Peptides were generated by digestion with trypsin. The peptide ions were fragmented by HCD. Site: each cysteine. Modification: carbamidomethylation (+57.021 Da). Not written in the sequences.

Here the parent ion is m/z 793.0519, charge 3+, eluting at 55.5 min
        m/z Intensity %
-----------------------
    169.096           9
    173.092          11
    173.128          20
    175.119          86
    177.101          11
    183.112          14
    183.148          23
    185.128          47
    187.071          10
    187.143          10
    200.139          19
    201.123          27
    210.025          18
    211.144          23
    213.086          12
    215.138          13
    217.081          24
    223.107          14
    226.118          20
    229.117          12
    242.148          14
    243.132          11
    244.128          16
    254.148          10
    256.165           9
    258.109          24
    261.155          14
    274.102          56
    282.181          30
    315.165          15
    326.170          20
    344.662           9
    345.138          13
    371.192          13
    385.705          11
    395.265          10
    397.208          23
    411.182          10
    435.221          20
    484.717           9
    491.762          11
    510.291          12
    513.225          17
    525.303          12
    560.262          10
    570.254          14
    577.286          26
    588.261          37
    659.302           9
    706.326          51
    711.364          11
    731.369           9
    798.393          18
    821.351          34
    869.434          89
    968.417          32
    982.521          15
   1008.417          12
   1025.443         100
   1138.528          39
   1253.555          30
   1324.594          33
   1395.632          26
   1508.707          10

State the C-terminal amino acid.
Arginine (R).

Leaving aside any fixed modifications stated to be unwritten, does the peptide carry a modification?
No, none.

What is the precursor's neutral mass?
The m/z less the proton mass (1.00728), all multiplied by 3, is 2376.134 Da.

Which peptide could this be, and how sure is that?
SADAKDPLALAADLGFDENCKR, firm

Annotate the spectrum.
175.119 -> y1, 183.148 -> int. PL-CO, 185.128 -> int. LA, 187.071 -> int. AD, 200.139 -> int. AK, 201.123 -> int. DL-CO, 211.144 -> int. PL, 213.086 -> int. DP, 229.117 -> int. DL, 244.128 -> int. KD, 256.165 -> int. ALA, 258.109 -> int. ADA, 274.102 -> b3, 282.181 -> int. PLA, 315.165 -> int. DAK, 326.170 -> int. DPL, 344.662 -> y5-H2O++, 345.138 -> b4, 371.192 -> int. LAAD, 395.265 -> int. PLAL, 397.208 -> int. DPLA, 411.182 -> y6++, 435.221 -> b9++, 484.717 -> y7++, 491.762 -> b10++, 513.225 -> y8++, 560.262 -> y4-NH3, 570.254 -> b6-H2O, 577.286 -> y4, 588.261 -> b6, 706.326 -> y5, 798.393 -> b8, 821.351 -> y6, 869.434 -> b9, 968.417 -> y7, 982.521 -> b10, 1008.417 -> y8-NH3, 1025.443 -> y8, 1138.528 -> y9, 1253.555 -> y10, 1324.594 -> y11, 1395.632 -> y12, 1508.707 -> y13

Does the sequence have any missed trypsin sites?
The sequence shows 2: after K5 and K21.